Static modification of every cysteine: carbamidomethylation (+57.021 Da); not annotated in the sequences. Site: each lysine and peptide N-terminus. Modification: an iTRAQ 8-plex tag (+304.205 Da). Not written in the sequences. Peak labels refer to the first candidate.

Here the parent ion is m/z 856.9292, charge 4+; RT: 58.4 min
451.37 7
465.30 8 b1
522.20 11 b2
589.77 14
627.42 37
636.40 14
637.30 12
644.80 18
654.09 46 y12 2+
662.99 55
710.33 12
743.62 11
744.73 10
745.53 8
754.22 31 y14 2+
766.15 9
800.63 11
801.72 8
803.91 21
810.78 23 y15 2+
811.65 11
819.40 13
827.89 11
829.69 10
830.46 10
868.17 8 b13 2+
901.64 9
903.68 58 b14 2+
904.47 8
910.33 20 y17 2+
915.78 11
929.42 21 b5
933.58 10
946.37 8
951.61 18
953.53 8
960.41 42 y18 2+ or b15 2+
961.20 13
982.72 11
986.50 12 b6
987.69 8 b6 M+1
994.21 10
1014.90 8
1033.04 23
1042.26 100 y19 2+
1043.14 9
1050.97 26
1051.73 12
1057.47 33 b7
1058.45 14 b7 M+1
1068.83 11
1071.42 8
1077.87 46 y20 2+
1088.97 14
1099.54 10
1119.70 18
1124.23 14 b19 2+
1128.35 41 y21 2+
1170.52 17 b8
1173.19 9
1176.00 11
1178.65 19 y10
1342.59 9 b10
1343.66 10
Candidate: CGDYEGALTAYTQALSLGATPQDQAILHR (0.99)
Precursor error: -4.6 ppm | Intensity explained: 50% | Bonds covered: 14 of 28 | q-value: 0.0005 | Observed mass: 3423.688 Da | Order taken from the database: D3-E5, Y11-T12, S16-L17, G18-A19, T20-R29

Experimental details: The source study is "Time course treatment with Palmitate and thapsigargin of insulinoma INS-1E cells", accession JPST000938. The sample analysed here came from Rattus rattus. The sample: material: INS-1E insulinoma cells; strain: INS-1E. The peptides result from digestion with trypsin. Instrument: LTQ Orbitrap Velos (fragmentation by CID). Fragments were measured at unit resolution, so match them within 0.5 m/z.